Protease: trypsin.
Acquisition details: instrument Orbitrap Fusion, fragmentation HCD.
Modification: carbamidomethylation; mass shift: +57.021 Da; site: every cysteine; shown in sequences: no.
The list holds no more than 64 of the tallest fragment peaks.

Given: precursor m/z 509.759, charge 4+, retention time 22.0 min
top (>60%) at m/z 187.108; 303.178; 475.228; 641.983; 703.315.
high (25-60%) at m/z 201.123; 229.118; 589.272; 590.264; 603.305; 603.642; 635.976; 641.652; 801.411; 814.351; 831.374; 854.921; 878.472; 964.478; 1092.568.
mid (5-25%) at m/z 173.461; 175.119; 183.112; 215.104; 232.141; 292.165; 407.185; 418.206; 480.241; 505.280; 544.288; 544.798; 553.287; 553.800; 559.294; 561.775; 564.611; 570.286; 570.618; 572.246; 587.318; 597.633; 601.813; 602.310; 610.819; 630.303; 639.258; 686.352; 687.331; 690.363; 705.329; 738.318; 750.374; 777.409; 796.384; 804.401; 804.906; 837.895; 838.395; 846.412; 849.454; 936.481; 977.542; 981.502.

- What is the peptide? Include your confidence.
  1. IDVTSRLEYKQNNGDAGR (very high)

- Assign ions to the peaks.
  y1 175.12, int(DV-CO) 187.11, a2 201.12, int(DV) 215.10, b2 229.12, y2 232.14, int(YK) 292.17, y3 303.18, y8-H2O^2 407.19, y4 418.21, y5 475.23, y9^2 480.24, y10^2 561.78, y15^3 570.29, y15^3 13C 570.62, y6-NH3 572.25, y6 589.27, y16^3 603.31, y16^3 13C 603.64, y17^3 641.65, y17^3 13C 641.98, y7 703.32, y14^2 804.40, y14^2 13C 804.91, y8-NH3 814.35, y8 831.37, y15-NH3^2 846.41, y15^2 854.92

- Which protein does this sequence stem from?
  Major outer membrane protein (HMPREF0397_1003, D5RCR8), residues 147 to 164.

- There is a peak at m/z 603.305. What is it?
  m/z 603.305 corresponds to y16^3, i.e. the last 16 residues (VTSRLEYKQNNGDAGR), charge 3+.

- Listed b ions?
  b2.

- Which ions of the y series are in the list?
  y1, y2, y3, y4, y5, y6, y7, y8, y9, y10, y14, y15, y16 and y17.